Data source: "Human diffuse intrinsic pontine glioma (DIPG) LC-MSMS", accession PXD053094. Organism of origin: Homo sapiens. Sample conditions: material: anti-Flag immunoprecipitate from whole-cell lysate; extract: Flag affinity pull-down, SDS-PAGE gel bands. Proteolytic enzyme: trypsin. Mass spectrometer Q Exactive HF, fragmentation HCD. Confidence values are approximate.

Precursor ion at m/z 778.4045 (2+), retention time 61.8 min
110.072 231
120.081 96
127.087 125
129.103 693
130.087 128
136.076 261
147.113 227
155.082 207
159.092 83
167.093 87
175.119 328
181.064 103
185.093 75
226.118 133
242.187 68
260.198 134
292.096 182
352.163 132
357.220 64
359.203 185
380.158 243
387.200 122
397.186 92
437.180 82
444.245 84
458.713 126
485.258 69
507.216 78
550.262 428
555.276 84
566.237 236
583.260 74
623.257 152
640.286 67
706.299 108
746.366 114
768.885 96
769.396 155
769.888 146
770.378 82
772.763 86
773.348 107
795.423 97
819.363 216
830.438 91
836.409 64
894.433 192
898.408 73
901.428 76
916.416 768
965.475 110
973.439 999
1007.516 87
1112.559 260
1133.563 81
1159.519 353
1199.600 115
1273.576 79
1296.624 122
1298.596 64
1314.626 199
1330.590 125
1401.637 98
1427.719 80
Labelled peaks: y1 +K = 147.11, y2 +L = 260.20, y7 = 795.42, y10 +PGY = 1112.56, y11 +S = 1199.60, y12 +D = 1314.63, y13 +L = 1427.72, b2 +KL = 242.19, b3 +D = 357.22, b4 +S = 444.25, b11 = 1133.56, b12 +Y = 1296.62, y1-H2O = 129.10, y1-NH3 = 130.09, b12-NH3^2+ = 640.29, p-H2O^2+ = 769.40, p-NH3^2+ = 769.89, Y immonium = 136.08
Best match: KLDSPGYAAETYLK [near certain]
Chemical formula: C71H110N16O23
Precursor error: +0.9 ppm
Cleavages seen: 8 of 13
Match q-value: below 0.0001
Measured neutral mass: 1554.794 Da
Order not shown by the fragments: P5-Y7, A8-T11